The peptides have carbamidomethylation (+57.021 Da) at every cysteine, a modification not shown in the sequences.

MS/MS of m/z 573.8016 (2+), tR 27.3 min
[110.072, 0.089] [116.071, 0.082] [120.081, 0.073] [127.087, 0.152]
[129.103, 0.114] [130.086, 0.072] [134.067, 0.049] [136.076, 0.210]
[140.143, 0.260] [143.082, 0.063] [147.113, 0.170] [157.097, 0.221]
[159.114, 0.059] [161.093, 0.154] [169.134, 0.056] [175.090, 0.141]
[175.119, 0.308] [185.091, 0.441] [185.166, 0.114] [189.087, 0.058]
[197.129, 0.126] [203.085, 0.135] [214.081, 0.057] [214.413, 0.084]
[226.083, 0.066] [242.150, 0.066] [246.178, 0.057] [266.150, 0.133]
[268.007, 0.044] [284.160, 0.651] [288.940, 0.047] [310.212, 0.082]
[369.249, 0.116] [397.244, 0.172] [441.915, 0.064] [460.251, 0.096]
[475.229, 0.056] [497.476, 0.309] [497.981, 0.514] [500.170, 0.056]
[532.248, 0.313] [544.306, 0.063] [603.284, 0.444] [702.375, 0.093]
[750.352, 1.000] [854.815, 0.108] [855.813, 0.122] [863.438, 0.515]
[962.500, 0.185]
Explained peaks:
ion	m/z
y1	175.119
y4	475.229
y5	532.248
y6	603.284
y7	750.352
y8	863.438
y9	962.500
b2	185.091
b3	284.160
b4	397.244
b3-H2O	266.150
a2	157.097
a4	369.249
int PV-CO	169.134
int PV	197.129
int PVI	310.212
imm F	120.081
Top candidate: SPVIFAGGQDR, 0.99
Modifications: none
Calculated monoisotopic mass: 1145.5829 Da
Precursor error: +5.0 ppm
Matched intensity: 57%
Cleavages seen: 7 of 10
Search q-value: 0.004
Precursor neutral mass: 1145.589 Da
Stretches of unproven order: S1-P2, G8-D10

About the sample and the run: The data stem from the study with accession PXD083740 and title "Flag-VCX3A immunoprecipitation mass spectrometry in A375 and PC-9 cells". The sample was taken from Homo sapiens. Sample conditions: material: nuclear extract; genotype: doxycycline-inducible 3xFlag-VCX3A; extract: anti-Flag immunoprecipitate. The protease used was trypsin. Fragmentation was carried out by HCD, with Q Exactive HF as the instrument.